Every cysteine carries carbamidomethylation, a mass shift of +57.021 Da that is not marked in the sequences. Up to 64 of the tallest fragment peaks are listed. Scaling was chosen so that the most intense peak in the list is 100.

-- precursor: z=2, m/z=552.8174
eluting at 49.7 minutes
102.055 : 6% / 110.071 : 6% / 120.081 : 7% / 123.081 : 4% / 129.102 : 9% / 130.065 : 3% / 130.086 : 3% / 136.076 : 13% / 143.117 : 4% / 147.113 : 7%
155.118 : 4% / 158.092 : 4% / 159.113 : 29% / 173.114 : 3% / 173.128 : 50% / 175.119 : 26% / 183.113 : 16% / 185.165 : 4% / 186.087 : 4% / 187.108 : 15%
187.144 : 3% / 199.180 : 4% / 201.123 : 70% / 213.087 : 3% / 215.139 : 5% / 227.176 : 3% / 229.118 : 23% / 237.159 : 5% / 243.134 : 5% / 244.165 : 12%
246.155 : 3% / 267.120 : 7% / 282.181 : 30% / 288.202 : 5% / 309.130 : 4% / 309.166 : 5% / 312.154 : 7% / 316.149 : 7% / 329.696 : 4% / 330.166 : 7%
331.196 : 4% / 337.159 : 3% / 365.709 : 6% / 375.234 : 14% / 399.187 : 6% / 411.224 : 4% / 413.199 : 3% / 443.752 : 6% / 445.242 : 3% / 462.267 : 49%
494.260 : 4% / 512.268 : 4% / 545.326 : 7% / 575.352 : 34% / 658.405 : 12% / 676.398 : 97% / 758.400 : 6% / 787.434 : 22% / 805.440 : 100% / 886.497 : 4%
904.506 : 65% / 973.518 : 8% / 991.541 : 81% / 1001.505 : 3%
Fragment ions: immonium E 102.055, y1-NH3 158.092, internal-SV-CO 159.113, a2 173.128, y1 175.119, b2-H2O 183.113, internal-SV 187.108, internal-TI-CO 187.144, b2 201.123, internal-TI 215.139, internal-VE 229.118, b3-H2O 282.181, y2 288.202, internal-VET-H2O 312.154, internal-SVE 316.149, y6-H2O^2+ 329.696, internal-VET 330.166, y3 375.234, b4-H2O 411.224, y8-H2O^2+ 443.752, y4-NH3 445.242, y4 462.267, b5-H2O 512.268, y5 575.352, y6 676.398, y7-H2O 787.434, y7 805.440, y8-H2O 886.497, y8 904.506, y9 991.541
ID: ISVETISSLR (secure, 99%)
PTMs: none; Chemical formula: C47H85N13O17; Error: +1.5 ppm; Intensity explained: 81%; Bond coverage: 9 of 9; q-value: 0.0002

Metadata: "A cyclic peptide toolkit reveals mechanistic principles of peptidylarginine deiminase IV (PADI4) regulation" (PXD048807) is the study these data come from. Sample organism: Mus musculus. Conditions of this sample: strain: E14 mouse embryonic stem cells; material: cell lysate; genotype: stable expression of human PADI4; extract: cyclic peptide pull-down. The digestion used trypsin. The instrument in this experiment was Q Exactive; ions were fragmented by HCD.